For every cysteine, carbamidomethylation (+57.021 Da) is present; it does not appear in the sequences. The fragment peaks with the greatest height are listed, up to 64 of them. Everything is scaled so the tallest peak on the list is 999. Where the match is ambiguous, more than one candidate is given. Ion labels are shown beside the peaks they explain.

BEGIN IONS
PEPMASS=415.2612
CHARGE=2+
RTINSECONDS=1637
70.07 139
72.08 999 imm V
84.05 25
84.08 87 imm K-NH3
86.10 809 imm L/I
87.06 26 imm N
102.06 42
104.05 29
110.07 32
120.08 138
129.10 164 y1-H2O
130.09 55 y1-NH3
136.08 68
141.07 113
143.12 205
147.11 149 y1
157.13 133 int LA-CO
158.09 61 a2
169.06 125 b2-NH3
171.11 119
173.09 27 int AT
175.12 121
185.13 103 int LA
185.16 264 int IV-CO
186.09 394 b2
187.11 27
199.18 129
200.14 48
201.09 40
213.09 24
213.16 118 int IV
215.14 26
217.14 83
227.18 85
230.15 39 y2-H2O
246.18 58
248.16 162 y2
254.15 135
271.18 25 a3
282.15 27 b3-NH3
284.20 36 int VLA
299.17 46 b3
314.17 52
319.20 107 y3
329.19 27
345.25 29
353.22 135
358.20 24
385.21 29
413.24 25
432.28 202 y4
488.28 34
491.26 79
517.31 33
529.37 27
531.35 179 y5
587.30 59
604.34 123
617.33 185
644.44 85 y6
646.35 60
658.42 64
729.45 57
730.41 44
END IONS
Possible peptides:
1. ANIVLATK [very high]
Chemical formula: C37H68N10O11 | Theoretical neutral mass: 828.5069 Da | Error: +1.1 ppm | Backbone bonds with an ion: 6 of 7 | From protein: Oxidoreductase, aldo/keto reductase family (MXAN_0303, Q1DFJ0) | Residues: 74-81 | Protein's organism: Myxococcus xanthus | Observed mass: 828.508 Da | Residues the ladder does not order: A1-N2

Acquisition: The origin of the sample is Myxococcus xanthus DK 1622. Recorded for this sample: strain: DK1622 derivative. For digestion, trypsin was used. Instrument used: Q Exactive.